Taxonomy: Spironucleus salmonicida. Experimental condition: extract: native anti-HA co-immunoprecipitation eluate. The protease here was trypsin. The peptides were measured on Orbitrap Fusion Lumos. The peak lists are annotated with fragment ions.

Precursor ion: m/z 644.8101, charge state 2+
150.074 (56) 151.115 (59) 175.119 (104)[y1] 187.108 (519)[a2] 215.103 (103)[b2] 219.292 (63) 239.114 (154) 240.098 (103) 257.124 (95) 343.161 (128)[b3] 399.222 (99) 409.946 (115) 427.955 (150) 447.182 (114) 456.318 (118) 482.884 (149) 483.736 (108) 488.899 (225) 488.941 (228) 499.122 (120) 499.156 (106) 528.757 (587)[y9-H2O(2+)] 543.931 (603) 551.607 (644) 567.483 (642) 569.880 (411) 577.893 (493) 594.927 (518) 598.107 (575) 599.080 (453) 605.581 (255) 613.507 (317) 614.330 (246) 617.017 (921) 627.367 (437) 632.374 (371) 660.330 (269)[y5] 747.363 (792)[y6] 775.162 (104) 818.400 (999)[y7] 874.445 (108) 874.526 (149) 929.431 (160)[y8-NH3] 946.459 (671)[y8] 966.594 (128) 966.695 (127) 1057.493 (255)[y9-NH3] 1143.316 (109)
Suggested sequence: DVQQASEIQDR [0.99]
Mods: none
Molecular formula: C51H85N17O22
Calculated mass: 1287.6055 Da
Matched intensity: 32%
Protein: ZPR1 zinc-finger domain-containing protein (SS50377_16729, V6LGQ2)
Species: Spironucleus salmonicida
Residues whose order the peaks leave open: D1-V2, E7-D10